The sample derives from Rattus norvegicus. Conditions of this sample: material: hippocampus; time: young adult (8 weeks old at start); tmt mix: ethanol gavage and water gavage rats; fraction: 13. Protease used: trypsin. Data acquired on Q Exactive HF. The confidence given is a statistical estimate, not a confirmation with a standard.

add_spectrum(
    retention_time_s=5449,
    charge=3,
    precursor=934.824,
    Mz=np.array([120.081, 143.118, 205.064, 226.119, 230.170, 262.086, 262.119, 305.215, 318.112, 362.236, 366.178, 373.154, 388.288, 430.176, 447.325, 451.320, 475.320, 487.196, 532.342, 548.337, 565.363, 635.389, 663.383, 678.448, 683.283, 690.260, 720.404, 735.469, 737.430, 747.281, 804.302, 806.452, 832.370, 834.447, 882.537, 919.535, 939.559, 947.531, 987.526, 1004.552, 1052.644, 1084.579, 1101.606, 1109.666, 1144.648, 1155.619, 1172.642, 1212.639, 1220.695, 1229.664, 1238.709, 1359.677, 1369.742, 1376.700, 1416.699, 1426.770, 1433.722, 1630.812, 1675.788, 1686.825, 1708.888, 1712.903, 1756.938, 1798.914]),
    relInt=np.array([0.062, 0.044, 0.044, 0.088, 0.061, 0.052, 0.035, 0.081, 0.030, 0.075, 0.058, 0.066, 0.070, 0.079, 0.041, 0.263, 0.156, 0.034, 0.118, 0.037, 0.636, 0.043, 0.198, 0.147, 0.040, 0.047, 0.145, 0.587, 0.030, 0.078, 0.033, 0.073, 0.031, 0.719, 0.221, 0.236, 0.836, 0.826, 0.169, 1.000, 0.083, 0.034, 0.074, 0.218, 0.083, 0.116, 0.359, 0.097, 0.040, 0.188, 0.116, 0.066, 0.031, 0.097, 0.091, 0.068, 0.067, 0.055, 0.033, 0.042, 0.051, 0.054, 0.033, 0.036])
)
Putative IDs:
1. (+304.21)-GIGMGNLGPAGM(+15.99)GMEGIGFGINK(+304.21) (near certain, 99%)
PTMs: a TMTpro tag on the N-terminus, oxidation on M12 and a TMTpro tag on K23
Molecular formula: C109[13C]14H202N28[15N]4O35S3
Explained intensity: 93%
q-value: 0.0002
Protein's organism: Rattus norvegicus
Order not fixed by the main ion series: none
Fragment ions:
  451.320 y1+
  565.363 y2+
  678.448 y3+
  735.469 y4+
  882.537 y5+
  939.559 y6+
  1052.644 y7+
  1109.666 y8+
  1238.709 y9+
  1369.742 y10+
  1426.770 y11+
  1798.914 y15+
  362.236 b1+
  475.320 b2+
  532.342 b3+
  663.383 b4+
  720.404 b5+
  834.447 b6+
  947.531 b7+
  1004.552 b8+
  1101.606 b9+
  1172.642 b10+
  1229.664 b11+
  1376.700 b12+
  1433.722 b13+
  548.337 y2-NH3+
  1220.695 y9-H2O+
  987.526 b8-NH3+
  1084.579 b9-NH3+
  1155.619 b10-NH3+
  1212.639 b11-NH3+
  1359.677 b12-NH3+
  1416.699 b13-NH3+
  1675.788 b15-H2O+
  1686.825 b16-CH4SO+
  447.325 a2+
  635.389 a4+
  806.452 a6+
  919.535 a7+
  1144.648 a10+
  205.064 internal-GM(+15.99)
  226.119 internal-GPA
  262.086 internal-GM(+15.99)G
  262.119 internal-GFG
  318.112 internal-GME
  373.154 internal-PAGM(+15.99)
  430.176 internal-PAGM(+15.99)G
  120.081 F immonium
  305.215 tag ion